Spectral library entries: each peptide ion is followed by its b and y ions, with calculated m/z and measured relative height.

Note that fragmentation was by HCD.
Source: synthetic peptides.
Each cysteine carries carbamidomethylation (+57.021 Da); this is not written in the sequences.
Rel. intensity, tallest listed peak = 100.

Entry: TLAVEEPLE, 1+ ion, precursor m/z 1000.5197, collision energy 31
358.197, 100 [y3]
286.176, 58 [b3]
215.139, 26 [b2]
261.145, 23 [y2]
385.245, 21 [b4]
514.287, 16 [b5]
487.240, 9 [y4]
643.330, 7 [b6]
148.060, 4 [y1]

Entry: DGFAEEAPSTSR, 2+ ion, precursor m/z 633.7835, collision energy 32
547.283, 100 [y5]
618.321, 69 [y6]
747.363, 65 [y7]
876.406, 63 [y8]
947.443, 59 [y9]
320.124, 52 [b3]
391.161, 14 [b4]
175.119, 8 [y1]
450.231, 6 [y4]
520.204, 6 [b5]
173.056, 4 [b2]
262.151, 4 [y2]
363.199, 2 [y3]
649.246, 2 [b6]

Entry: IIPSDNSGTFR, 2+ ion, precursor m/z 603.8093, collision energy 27
490.725, 100 [y9 2+]
980.443, 38 [y9]
883.390, 8 [y8]
227.175, 6 [b2]
796.358, 5 [y7]
681.331, 3 [y6]
547.267, 2 [y10 2+]
480.257, 1 [y4]
567.289, 1 [y5]

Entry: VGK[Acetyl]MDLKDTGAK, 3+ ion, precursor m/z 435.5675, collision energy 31
603.313, 100 [y11 2+]
978.492, 63 [y9]
376.219, 53 [y4]
847.452, 47 [y8]
491.246, 42 [y5]
619.341, 28 [y6]
574.803, 26 [y10 2+]
366.716, 24 [y7 2+]
489.750, 23 [y9 2+]
732.425, 23 [y7]
147.113, 22 [y1]
327.203, 19 [b3]
157.097, 12 [b2]
218.150, 10 [y2]
275.171, 8 [y3]
424.230, 7 [y8 2+]
310.174, 5 [y6 2+]
573.270, 5 [b5]
458.243, 2 [b4]

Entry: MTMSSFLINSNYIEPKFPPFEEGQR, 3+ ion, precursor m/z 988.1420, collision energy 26
1083.037, 100 [y18 2+]
959.458, 81 [y8]
1026.495, 79 [y17 2+]
1139.579, 66 [y19 2+]
1300.145, 52 [y22 2+]
1331.674, 49 [y11]
1213.113, 41 [y20 2+]
1256.629, 40 [y21 2+]
233.095, 34 [b2]
969.473, 28 [y16 2+]
1365.665, 22 [y23 2+]
666.341, 20 [y11 2+]
1106.526, 15 [y9]
480.233, 12 [y8 2+]
1460.717, 12 [y12]
451.168, 9 [b4]
862.405, 9 [y7]
360.199, 8 [y3]
489.242, 8 [y4]
175.119, 6 [y1]
364.136, 6 [b3]
685.268, 6 [b6]
925.957, 6 [y15 2+]
538.200, 5 [b5]
730.862, 5 [y12 2+]
787.404, 5 [y13 2+]
798.352, 5 [b7]
868.936, 5 [y14 2+]
911.437, 4 [b8]

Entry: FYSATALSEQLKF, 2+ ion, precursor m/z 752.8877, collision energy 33
311.139, 100 [b2]
1194.636, 97 [y11]
166.086, 90 [y1]
294.181, 77 [y2]
1036.567, 56 [y9]
751.398, 52 [y6]
864.483, 49 [y7]
935.520, 45 [y8]
398.171, 32 [b3]
664.366, 30 [y5]
1107.604, 28 [y10]
535.324, 26 [y4]
679.354, 18 [y12 2+]
407.265, 17 [y3]
670.348, 15 [b12 2+]

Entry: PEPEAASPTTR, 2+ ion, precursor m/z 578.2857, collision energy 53
227.103, 100 [b2]
175.119, 57 [y1]
474.267, 16 [y4]
276.167, 13 [y2]
561.299, 13 [y5]
703.373, 11 [y7]
632.336, 8 [y6]
377.214, 5 [y3]
324.155, 3 [b3]
832.416, 3 [y8]

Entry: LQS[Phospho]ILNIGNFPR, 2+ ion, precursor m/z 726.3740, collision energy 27
590.305, 100 [y5]
930.516, 89 [y8]
817.432, 80 [y7]
1210.598, 44 [y10]
242.150, 41 [b2]
703.389, 35 [y6]
272.172, 27 [y2]
1043.600, 22 [y9]
409.148, 14 [b3]
419.240, 14 [y3]
862.443, 11 [b7]
533.283, 10 [y4]
669.832, 9 [y11 2+]
635.316, 7 [b5]
749.359, 5 [b6]
175.119, 4 [y1]
465.761, 3 [y8 2+]
522.232, 3 [b4]
1180.576, 3 [b10]
1033.508, 1 [b9]

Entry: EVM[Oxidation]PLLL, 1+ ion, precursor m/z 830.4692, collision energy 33
455.323, 100 [y4]
376.154, 82 [b3]
245.186, 36 [y2]
229.118, 18 [b2]
586.291, 16 [b5]
602.358, 13 [y5]
699.375, 13 [b6]
358.270, 6 [y3]